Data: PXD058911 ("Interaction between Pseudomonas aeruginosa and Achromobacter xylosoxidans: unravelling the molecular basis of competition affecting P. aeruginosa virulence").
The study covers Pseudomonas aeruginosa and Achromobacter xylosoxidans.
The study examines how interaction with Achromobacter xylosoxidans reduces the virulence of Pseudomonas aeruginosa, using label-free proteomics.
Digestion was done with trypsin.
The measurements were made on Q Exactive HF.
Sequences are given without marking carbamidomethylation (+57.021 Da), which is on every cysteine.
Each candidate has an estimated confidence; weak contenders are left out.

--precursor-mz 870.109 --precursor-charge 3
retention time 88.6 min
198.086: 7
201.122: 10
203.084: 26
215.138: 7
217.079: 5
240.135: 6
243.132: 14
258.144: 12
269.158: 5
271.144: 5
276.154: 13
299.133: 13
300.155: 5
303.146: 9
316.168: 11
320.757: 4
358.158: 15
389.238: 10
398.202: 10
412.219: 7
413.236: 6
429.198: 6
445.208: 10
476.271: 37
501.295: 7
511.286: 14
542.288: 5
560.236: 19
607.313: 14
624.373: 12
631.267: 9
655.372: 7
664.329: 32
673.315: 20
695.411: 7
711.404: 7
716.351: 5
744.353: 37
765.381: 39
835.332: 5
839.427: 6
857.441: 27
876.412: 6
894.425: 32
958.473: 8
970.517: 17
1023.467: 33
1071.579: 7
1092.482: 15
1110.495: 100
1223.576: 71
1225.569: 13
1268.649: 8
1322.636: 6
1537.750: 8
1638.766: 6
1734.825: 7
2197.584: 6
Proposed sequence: AMLEDIAILTGGTVISEETGMSLEK (high, 99%)
Modifications: none
Molecular formula: C111H190N26O41S2
Calculated mass: 2607.3023 Da
Share of listed intensity explained: 80%
Backbone bonds with an ion: 20 of 24
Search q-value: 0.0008
Neutral mass: 2607.305 Da
Order taken from the database: A1-M2, G11-T13, E24-K25
Ions assigned:
198.086: 7 n/a
201.122: 10 internal TV
203.084: 26 b2
215.138: 7 internal LT
217.079: 5 internal SE
240.135: 6 n/a
243.132: 14 internal LE
258.144: 12 y2-18
269.158: 5 n/a
271.144: 5 n/a
276.154: 13 y2
299.133: 13 n/a
300.155: 5 internal DIA
303.146: 9 n/a
316.168: 11 b3
320.757: 4 n/a
358.158: 15 internal LED
389.238: 10 y3
398.202: 10 n/a
412.219: 7 n/a
413.236: 6 internal DIAI
429.198: 6 internal EDIA
445.208: 10 b4
476.271: 37 y4
501.295: 7 n/a
511.286: 14 n/a
542.288: 5 n/a
560.236: 19 b5
607.313: 14 y5
624.373: 12 n/a
631.267: 9 n/a
655.372: 7 n/a
664.329: 32 y6
673.315: 20 b6
695.411: 7 n/a
711.404: 7 n/a
716.351: 5 n/a
744.353: 37 b7
765.381: 39 y7
835.332: 5 n/a
839.427: 6 b8-18
857.441: 27 b8
876.412: 6 y8-18
894.425: 32 y8
958.473: 8 n/a
970.517: 17 b9
1023.467: 33 y9
1071.579: 7 b10
1092.482: 15 y10-18
1110.495: 100 y10
1223.576: 71 y11
1225.569: 13 n/a
1268.649: 8 b13-18
1322.636: 6 y12
1537.750: 8 y15
1638.766: 6 y16
1734.825: 7 y17-17
2197.584: 6 n/a